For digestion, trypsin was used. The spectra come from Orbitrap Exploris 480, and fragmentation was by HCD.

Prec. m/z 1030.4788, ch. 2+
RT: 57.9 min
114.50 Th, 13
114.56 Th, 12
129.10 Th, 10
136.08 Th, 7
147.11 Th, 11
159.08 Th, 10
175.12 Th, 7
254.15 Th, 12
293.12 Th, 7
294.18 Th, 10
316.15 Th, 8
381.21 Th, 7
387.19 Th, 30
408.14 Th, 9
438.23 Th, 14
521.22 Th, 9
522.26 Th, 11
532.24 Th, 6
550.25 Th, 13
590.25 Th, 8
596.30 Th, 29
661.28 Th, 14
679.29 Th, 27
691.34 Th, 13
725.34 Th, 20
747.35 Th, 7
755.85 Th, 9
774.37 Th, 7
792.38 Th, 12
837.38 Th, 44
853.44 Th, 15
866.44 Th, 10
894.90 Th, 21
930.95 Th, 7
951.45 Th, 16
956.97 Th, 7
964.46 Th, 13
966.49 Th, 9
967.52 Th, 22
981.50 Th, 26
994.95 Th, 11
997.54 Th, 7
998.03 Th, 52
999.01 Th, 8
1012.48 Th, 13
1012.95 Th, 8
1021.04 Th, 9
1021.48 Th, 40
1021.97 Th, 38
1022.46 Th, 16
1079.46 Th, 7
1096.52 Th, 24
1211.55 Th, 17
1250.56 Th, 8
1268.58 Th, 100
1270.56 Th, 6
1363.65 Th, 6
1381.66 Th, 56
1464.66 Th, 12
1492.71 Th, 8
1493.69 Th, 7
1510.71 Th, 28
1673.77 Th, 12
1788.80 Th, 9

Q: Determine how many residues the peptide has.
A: 19 residues.

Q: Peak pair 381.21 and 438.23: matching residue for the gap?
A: The separation is 57.02, consistent with glycine (G) at residue mass 57.02.

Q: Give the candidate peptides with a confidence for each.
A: ASLDYELGDDQKEGTGSFK
Est. probability: 0.99

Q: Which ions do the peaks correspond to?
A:
m/z 147.11: y1
m/z 294.18: y2
m/z 381.21: y3
m/z 438.23: y4
m/z 596.30: y6
m/z 725.34: y7
m/z 853.44: y8
m/z 981.50: y9
m/z 1096.52: y10
m/z 1211.55: y11
m/z 1268.58: y12
m/z 1381.66: y13
m/z 691.34: y13^2
m/z 1510.71: y14
m/z 755.85: y14^2
m/z 1673.77: y15
m/z 837.38: y15^2
m/z 1788.80: y16
m/z 894.90: y16^2
m/z 951.45: y17^2
m/z 994.95: y18^2
m/z 159.08: b2
m/z 387.19: b4
m/z 550.25: b5
m/z 679.29: b6
m/z 792.38: b7
m/z 1079.46: b10
m/z 1464.66: b13
m/z 129.10: y1-H2O
m/z 522.26: y5-NH3
m/z 1250.56: y12-H2O
m/z 1363.65: y13-H2O
m/z 1492.71: y14-H2O
m/z 1493.69: y14-NH3
m/z 747.35: y14-NH3^2
m/z 254.15: b3-H2O
m/z 532.24: b5-H2O
m/z 661.28: b6-H2O
m/z 774.37: b7-H2O
m/z 1021.97: prec-NH3^2
m/z 293.12: internal-YE
m/z 316.15: internal-SLD
m/z 408.14: internal-DYE
m/z 521.22: internal-LDYE
m/z 136.08: imm(Y)

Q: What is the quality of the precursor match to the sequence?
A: That is an error of +2.4 ppm, since the calculated m/z is 1030.4764.

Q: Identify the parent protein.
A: DUF4434 domain-containing protein (DWX27_06690, A0AAQ0RSR7, Bacteroides intestinalis), residues 71 to 89.

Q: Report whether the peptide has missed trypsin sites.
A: Missed sites: 1, after K12.